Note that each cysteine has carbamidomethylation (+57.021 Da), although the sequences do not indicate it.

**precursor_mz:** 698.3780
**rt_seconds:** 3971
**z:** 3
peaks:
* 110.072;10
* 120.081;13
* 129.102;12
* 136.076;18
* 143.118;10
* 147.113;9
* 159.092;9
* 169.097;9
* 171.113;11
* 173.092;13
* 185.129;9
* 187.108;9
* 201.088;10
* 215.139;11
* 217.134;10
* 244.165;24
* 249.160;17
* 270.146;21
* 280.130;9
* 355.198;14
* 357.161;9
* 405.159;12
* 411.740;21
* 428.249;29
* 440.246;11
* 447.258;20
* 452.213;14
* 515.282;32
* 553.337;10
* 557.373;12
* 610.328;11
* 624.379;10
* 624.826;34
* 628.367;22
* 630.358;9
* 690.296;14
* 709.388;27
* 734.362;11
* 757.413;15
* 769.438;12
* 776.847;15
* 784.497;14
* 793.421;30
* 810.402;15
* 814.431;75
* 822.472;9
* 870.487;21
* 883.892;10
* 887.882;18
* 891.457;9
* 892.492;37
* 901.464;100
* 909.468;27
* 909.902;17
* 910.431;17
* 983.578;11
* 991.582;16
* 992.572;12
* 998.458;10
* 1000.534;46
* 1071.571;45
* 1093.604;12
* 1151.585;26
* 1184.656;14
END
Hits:
- EAPATPSVGVIAVSGEISPSPK | confident, 99%
Molecular formula: C92H153N23O32
Share of listed intensity explained: 50%
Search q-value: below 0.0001
From protein: Nascent polypeptide-associated complex subunit alpha, muscle-specific form (Naca, P70670)
Precursor neutral mass: 2092.112 Da
Stretches of unproven order: E1-A2, P3-G9, P19-S20
Peak labels: 901.464 y9, 814.431 y8, 1000.534 y10, 1071.571 y11, 515.282 y5, 428.249 y4, 909.468 b10, 244.165 y2, 628.367 y6, 270.146 a3, 810.402 b9, 757.413 y7, 1184.656 y12, 452.213 b5-H2O, 173.092 a2, 129.102 y1-H2O, 171.113 int AV, 143.118 int AV-CO, 553.337 int PSVGVI, 201.088 b2, 185.129 int IA, 280.130 b3-H2O, 169.097 int AP, 187.108 int SV, 147.113 y1, 891.457 b10-H2O
Apparently also in the isolation window: FPCVVYINEVR (2+), giving 405.159 b3, 630.358 y5, 793.421 y6, 892.492 y7, 1151.585 y9

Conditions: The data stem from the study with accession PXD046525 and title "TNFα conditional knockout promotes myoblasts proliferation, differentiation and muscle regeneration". In terms of species, the sample is from Mus musculus. The sample: material: primary myoblasts; genotype: floxed control (Tnf flox); time: 2 days differentiation; extract: nuclear protein fraction. The enzyme used for digestion was trypsin. The mass spectrometer used was Orbitrap Exploris 480, with HCD as the fragmentation method.